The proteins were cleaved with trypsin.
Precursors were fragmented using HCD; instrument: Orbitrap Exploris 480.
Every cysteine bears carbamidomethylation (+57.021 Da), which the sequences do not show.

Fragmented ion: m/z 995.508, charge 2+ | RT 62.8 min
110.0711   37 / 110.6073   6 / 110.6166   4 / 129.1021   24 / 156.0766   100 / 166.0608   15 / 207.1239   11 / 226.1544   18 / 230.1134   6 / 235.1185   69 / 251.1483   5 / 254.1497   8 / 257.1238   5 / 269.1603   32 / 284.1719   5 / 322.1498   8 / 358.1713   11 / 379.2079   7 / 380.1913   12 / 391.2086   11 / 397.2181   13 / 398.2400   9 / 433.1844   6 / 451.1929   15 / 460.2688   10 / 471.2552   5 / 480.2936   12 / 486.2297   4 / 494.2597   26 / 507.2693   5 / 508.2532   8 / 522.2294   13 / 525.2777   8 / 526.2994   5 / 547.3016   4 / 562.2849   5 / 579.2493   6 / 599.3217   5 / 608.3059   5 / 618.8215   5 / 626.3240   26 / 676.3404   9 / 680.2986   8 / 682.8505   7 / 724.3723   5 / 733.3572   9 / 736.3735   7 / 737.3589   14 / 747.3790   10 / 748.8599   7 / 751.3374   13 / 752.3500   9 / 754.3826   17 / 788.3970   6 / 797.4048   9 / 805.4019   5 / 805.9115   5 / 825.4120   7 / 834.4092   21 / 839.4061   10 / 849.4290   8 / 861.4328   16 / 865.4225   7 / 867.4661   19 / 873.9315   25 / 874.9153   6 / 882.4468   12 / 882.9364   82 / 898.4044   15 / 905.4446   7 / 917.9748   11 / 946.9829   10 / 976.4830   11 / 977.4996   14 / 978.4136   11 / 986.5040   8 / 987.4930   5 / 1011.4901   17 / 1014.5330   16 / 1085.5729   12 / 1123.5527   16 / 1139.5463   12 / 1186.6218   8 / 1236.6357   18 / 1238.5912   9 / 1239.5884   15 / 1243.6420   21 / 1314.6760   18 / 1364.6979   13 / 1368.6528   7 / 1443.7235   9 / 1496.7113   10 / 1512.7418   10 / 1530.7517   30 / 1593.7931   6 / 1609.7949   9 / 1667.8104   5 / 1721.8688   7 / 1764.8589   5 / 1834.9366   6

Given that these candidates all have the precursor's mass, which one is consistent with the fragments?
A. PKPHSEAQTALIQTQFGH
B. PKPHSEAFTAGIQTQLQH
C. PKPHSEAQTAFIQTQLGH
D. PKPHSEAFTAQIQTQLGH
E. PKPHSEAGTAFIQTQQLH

Choice E (PKPHSEAGTAFIQTQQLH). The b and y ion matches total 19 for A, 30 for B, 19 for C, 17 for D and 38 for E.

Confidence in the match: 99%
Assigned peaks: imm(H) 110.0711 | y1 156.0766 | int PH-CO 207.1239 | b2 226.1544 | int QT 230.1134 | int PH 235.1185 | y2-H2O 251.1483 | int QQ 257.1238 | y2 269.1603 | int PHS 322.1498 | int QTQ 358.1713 | y3-H2O 379.2079 | y3-NH3 380.1913 | y3 397.2181 | int PHSE 451.1929 | b4 460.2688 | int IQTQ 471.2552 | int QTQQ 486.2297 | y4-H2O 507.2693 | y4-NH3 508.2532 | int PHSEA 522.2294 | y4 525.2777 | b5 547.3016 | b11^2 562.2849 | int PHSEAG 579.2493 | b12^2 618.8215 | y5 626.3240 | b6 676.3404 | b13^2 682.8505 | b14-H2O^2 724.3723 | y6-H2O 736.3735 | y6-NH3 737.3589 | b7 747.3790 | y6 754.3826 | b15-H2O^2 788.3970 | b15^2 797.4048 | y15-H2O^2 825.4120 | y15^2 834.4092 | b16^2 861.4328 | y7 867.4661 | y16-H2O^2 873.9315 | y16^2 882.9364 | b9 905.4446 | b17^2 917.9748 | y17^2 946.9829 | b10 976.4830 | precursor-H2O^2 986.5040 | y8 1014.5330 | y9 1085.5729 | b11 1123.5527 | y10 1186.6218 | b12 1236.6357 | y11 1243.6420 | y12 1314.6760 | b13 1364.6979 | y13 1443.7235 | y14-H2O 1512.7418 | y14 1530.7517 | b15 1593.7931 | y15 1667.8104 | b16 1721.8688 | y16 1764.8589 | b17 1834.9366